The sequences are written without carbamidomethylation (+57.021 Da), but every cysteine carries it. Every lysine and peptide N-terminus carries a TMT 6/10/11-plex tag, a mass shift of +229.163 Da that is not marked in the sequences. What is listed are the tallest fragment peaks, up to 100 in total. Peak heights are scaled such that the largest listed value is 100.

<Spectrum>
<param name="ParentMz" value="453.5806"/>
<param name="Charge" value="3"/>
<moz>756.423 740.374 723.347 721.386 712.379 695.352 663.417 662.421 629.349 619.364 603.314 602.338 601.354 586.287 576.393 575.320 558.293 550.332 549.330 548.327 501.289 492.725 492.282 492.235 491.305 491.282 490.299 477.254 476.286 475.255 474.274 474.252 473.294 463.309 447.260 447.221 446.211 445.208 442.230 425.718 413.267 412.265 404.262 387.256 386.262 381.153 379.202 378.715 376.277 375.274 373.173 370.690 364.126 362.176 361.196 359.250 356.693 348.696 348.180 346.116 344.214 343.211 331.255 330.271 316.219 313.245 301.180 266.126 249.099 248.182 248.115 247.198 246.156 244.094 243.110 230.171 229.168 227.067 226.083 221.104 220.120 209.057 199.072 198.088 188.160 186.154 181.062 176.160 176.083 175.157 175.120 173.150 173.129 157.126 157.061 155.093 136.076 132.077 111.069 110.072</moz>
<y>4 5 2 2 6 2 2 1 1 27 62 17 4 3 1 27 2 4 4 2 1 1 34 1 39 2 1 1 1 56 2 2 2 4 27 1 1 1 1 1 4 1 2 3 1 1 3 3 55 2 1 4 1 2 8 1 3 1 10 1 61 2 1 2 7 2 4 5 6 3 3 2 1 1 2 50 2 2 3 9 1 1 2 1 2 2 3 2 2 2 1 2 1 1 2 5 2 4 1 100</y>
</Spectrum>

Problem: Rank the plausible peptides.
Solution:
1. NMQHQN[Deamidated]K	0.99

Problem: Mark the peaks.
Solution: immonium H = 110.07 | b3 = 603.31 | b1 = 344.21 | b2 = 475.26 | y1 = 376.28 | whole tag = 230.17 | y2 = 491.31 | y3 = 619.36 | a3 = 575.32 | a2 = 447.26 | y3-NH3 = 602.34 | a1 = 316.22 | a4 = 712.38 | b4 = 740.37 | QH internal = 266.13 | y4 = 756.42 | b4(2+) = 370.69 | y3-H2O = 601.35 | b3-NH3 = 586.29 | y4(2+) = 378.72 | y2-NH3 = 474.27 | b4-NH3 = 723.35 | y2-H2O = 473.29 | b4-NH3(2+) = 362.18 | b5-H2O(2+) = 425.72 | y1-NH3 = 359.25 | QN[Deamidated] internal = 244.09 | y2(2+) = 246.16 | b6(2+) = 492.24 | HQN[Deamidated] internal = 381.15

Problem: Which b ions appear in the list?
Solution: b1, b2, b3, b4 and b6.

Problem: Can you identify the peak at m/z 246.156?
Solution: m/z 246.156 represents y2(2+), namely the last 2 residues (NK), charge 2+.

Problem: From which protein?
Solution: Transmembrane and coiled-coil domain-containing protein 3 (Tmco3, Q8BH01), residues 169 to 175.